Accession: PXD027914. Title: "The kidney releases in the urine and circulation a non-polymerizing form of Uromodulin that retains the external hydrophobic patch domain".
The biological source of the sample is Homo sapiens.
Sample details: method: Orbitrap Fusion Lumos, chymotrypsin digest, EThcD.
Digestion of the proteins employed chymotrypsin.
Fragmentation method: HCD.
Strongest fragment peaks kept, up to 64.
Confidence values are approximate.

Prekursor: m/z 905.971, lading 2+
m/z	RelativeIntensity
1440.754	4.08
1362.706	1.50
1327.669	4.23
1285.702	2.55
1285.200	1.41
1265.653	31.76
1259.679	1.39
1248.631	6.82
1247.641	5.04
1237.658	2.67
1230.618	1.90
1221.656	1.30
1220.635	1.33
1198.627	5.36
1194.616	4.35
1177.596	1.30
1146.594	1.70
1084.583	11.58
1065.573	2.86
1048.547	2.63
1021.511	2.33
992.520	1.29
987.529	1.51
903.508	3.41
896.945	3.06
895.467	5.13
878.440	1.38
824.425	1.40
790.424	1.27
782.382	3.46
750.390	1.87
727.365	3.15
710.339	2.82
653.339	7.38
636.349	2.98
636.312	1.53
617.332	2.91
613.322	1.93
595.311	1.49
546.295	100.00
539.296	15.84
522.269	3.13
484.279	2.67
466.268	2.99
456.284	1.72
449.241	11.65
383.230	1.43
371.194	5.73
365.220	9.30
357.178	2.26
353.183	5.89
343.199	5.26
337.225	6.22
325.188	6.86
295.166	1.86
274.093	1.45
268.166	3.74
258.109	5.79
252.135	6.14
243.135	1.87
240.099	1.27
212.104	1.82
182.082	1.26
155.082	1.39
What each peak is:
- PG internal, 155.082
- y1, 182.082
- NP internal, 212.104
- b3-18, 240.099
- LE internal, 243.135
- PPG internal, 252.135
- b3, 258.109
- PGL internal, 268.166
- y2, 295.166
- a4, 343.199
- b4-18, 353.183
- LEN internal, 357.178
- PPGL internal, 365.220
- b4, 371.194
- y4, 449.241
- a5, 456.284
- b5-18, 466.268
- b5, 484.279
- PKNQA internal, 539.296
- y5, 546.295
- b6-18, 595.311
- b6, 613.322
- y6, 617.332
- PKNQAP internal, 636.349
- b7-17, 710.339
- b7, 727.365
- b8, 824.425
- y9, 987.529
- b10-18, 1048.547
- y10, 1084.583
- b11-17, 1177.596
- b11, 1194.616
- y11, 1198.627
- a12, 1237.658
- b12-18, 1247.641
- b12-17, 1248.631
- b12, 1265.653
- y12, 1327.669
- b13, 1362.706
- y13, 1440.754
Putative peptide: EAGILENPKNQAPPGLY (prob. 99%)
Modified residues: none | Calculated monoisotopic mass: 1809.9261 Da | Backbone bonds with an ion: 11 of 16 | Residues the ladder does not order: E1-G3, K9-Q11, P14-G15